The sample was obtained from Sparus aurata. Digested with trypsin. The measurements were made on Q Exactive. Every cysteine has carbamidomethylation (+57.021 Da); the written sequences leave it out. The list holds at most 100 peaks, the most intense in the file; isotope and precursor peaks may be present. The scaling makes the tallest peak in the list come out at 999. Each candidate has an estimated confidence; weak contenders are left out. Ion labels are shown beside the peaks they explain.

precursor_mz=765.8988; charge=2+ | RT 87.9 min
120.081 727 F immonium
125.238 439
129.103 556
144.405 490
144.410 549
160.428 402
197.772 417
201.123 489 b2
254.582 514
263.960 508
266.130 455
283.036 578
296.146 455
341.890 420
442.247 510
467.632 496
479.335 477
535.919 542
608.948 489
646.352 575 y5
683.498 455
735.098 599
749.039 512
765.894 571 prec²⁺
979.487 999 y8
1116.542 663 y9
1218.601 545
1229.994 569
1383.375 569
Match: LSLTHFADQITER (prob. 90%)
Elemental formula: C67H107N19O22; Theoretical neutral mass: 1529.7838 Da; Backbone bonds with an ion: 4 of 12; Source protein: Desmoplakin (DSP, A0A671Y523); Residues: 2399-2411; Species: Sparus aurata; Order taken from the database: L1-S2, L3-T4, F6-D8, Q9-R13